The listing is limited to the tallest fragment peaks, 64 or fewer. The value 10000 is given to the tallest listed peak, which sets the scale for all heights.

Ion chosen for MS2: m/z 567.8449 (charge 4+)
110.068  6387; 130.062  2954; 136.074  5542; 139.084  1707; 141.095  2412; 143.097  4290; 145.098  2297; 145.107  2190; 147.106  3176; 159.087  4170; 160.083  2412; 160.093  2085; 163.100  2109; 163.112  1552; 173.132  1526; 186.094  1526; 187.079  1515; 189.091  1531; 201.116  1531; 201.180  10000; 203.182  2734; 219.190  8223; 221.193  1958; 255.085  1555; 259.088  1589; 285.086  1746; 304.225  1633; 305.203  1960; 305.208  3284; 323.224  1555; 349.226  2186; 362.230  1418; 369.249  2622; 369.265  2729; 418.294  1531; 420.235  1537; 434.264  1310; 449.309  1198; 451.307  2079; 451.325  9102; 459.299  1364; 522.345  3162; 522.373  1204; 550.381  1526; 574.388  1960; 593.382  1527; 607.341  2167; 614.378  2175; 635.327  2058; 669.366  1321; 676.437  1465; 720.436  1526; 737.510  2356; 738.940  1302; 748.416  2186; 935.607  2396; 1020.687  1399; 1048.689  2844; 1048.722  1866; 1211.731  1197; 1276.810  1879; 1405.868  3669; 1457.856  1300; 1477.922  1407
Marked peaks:
451.33,y1
593.38,y3
737.51,b1
369.27,b1²⁺
935.61,b3
1048.69,b4
574.39,b5²⁺
1276.81,b6
1405.87,b7
738.94,b8²⁺
459.30,b3-H2O²⁺
Shortlist:
1) [iTRAQ8plex]-K[iTRAQ8plex]PTLVEEAAQAAK[iTRAQ8plex] (confidence 99%)
PTMs: an iTRAQ 8-plex tag on the N-terminus, an iTRAQ 8-plex tag on K1 and an iTRAQ 8-plex tag on K13
Molecular formula: C80[13C]21H174N25[15N]3O29
Calculated monoisotopic mass: 2267.3617 Da
Precursor mass error: -4.9 ppm
Matched intensity: 20%
Bonds covered: 9 of 12
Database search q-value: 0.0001
Precursor neutral mass: 2267.350 Da
Residues whose order the peaks leave open: P2-T3, A9-Q10

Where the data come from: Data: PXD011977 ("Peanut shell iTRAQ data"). Sample from Arachis hypogaea. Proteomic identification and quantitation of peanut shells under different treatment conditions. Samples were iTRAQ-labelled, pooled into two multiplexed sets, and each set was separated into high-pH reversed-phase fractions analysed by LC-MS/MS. Experimental condition: run type: fraction series; material: shell; extract: high-pH reversed-phase peptide fraction; itraq channels: mixed treatment conditions. Protease for the digest: trypsin. Recorded on TripleTOF 5600.